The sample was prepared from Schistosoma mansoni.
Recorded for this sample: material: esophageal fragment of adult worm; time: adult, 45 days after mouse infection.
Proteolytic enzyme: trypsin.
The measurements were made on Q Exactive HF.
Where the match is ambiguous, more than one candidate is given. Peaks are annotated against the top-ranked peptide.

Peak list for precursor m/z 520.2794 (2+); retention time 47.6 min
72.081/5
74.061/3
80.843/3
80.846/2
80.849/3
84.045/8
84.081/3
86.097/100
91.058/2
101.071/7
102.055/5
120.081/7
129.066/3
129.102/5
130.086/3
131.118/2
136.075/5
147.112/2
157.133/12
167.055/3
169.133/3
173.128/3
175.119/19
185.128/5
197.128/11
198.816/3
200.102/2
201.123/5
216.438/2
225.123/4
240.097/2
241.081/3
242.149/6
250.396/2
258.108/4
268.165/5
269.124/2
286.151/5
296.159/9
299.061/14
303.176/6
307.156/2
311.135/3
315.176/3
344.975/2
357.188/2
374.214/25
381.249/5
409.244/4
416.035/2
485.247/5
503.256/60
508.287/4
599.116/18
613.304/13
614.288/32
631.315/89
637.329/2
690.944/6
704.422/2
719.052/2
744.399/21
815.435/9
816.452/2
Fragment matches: {"84.045": "a1", "86.097": "imm(L/I)", "101.071": "imm(Q)", "102.055": "imm(E)", "157.133": "int(IA-28)", "175.119": "y1", "185.128": "int(IA)", "197.128": "a2", "200.102": "int(AQ)", "225.123": "b2", "240.097": "int(QE-18)", "242.149": "int(LQ)", "258.108": "int(QE)", "268.165": "a3", "286.151": "y2-17", "296.159": "b3", "303.176": "y2", "307.156": "y5-18(2+)", "357.188": "y3-17", "374.214": "y3", "381.249": "a4", "409.244": "b4", "485.247": "y4-18", "503.256": "y4", "613.304": "y5-18", "614.288": "y5-17", "631.315": "y5", "744.399": "y6", "815.435": "y7"}
Possible identities:
1. [Gln->pyro-Glu]-QIALQEAQR (0.99)
Mods: cyclisation to pyroglutamate on the N-terminus; Molecular formula: C44H74N14O15; Explained intensity: 79%; Cleavages seen: 7 of 8; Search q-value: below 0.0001; Taxon: Schistosoma mansoni; Order not fixed by the main ion series: Q1-I2